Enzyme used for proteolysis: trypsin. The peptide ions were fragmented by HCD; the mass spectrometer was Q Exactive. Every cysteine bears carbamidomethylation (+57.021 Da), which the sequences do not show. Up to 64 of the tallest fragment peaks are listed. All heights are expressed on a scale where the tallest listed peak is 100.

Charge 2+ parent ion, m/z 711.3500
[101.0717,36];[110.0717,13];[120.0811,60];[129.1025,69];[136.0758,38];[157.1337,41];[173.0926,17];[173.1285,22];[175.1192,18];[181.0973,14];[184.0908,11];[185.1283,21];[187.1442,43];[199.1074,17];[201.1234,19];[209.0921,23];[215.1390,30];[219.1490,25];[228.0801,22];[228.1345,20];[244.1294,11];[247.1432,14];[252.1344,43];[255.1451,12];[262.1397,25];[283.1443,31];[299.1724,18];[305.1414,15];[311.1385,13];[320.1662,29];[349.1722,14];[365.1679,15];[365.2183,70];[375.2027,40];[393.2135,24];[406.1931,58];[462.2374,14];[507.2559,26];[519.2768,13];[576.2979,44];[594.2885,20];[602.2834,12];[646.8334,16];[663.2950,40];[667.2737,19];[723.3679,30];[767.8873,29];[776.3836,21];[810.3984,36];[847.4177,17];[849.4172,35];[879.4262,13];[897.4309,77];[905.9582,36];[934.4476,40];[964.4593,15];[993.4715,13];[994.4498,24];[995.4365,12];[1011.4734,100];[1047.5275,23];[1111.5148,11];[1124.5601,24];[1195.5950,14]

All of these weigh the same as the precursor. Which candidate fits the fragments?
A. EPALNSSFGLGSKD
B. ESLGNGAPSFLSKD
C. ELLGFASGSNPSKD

Select A (EPALNSSFGLGSKD). Matched b and y ions stand at 12 for A, 3 for B and 3 for C.

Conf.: 0.99
Peak labels: 120.0811 is F immonium, 199.1074 is a2, 209.0921 is b2-18, 228.1345 is int(GLG), 244.1294 is y2-18, 262.1397 is y2, 299.1724 is int(ALN), 349.1722 is y3, 375.2027 is int(FGLG), 393.2135 is b4-18, 406.1931 is y4, 507.2559 is b5-18, 519.2768 is y5, 576.2979 is y6, 594.2885 is b6-18, 646.8334 is y13^2, 723.3679 is y7, 810.3984 is y8, 879.4262 is y9-18, 897.4309 is y9, 993.4715 is y10-18, 994.4498 is y10-17, 1011.4734 is y10, 1124.5601 is y11, 1195.5950 is y12